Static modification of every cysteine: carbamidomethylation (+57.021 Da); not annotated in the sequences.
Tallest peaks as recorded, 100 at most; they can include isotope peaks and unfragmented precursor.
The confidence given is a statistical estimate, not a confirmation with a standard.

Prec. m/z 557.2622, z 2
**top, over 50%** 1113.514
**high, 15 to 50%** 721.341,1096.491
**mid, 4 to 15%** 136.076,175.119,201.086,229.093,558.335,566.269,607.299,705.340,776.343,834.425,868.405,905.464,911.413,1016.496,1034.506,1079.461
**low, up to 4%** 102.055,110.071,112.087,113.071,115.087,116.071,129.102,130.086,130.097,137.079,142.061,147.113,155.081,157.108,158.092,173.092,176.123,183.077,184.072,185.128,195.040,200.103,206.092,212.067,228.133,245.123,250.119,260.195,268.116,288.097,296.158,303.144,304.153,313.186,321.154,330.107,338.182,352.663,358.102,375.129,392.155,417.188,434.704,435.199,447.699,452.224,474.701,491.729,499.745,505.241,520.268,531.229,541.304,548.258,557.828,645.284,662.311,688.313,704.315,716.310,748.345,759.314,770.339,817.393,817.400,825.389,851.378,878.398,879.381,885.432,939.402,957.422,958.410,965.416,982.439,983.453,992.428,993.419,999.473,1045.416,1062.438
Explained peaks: 175.12 y1 +R, 452.22 y4 +YGG, 566.27 y6 +GG, 999.47 y10, 392.16 b5, 548.26 b6 +R, 303.14 b7++ +G, 939.40 b11, 157.11 y1-H2O, 158.09 y1-NH3, 435.20 y4-NH3, 705.34 y7-NH3, 982.44 y10-NH3, 491.73 y10-NH3++, 531.23 b6-NH3, 250.12 a3, 911.41 a11, 1113.51 p, 112.09 immonium R-NH3, 136.08 immonium Y, 137.08 immonium Y isotope, 176.12 y1 isotope
Assignment: GGYGGRGGYGGR [fairly confident, 90%]
Modified residues: none; Calculated monoisotopic mass: 1112.5112 Da; Cleavages seen: 6 of 11; Source protein: Protein FAM98B (FAM98B, Q52LJ0); Location: 397-408; Order not shown by the fragments: Y3-G5, Y9-G11

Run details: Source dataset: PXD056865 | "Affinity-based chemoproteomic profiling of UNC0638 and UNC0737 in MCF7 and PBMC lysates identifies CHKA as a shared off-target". This one is from Homo sapiens. Experimental condition: strain: peripheral blood mononuclear cells; material: whole cell lysate; extract: affinity pull-down on immobilised UNC0965 (biotinylated UNC0638). Peptides were produced with trypsin as the protease. Data were collected on Q Exactive. These are deconvoluted peaks, so an ion of higher charge, the precursor included, can appear at its 1+ m/z.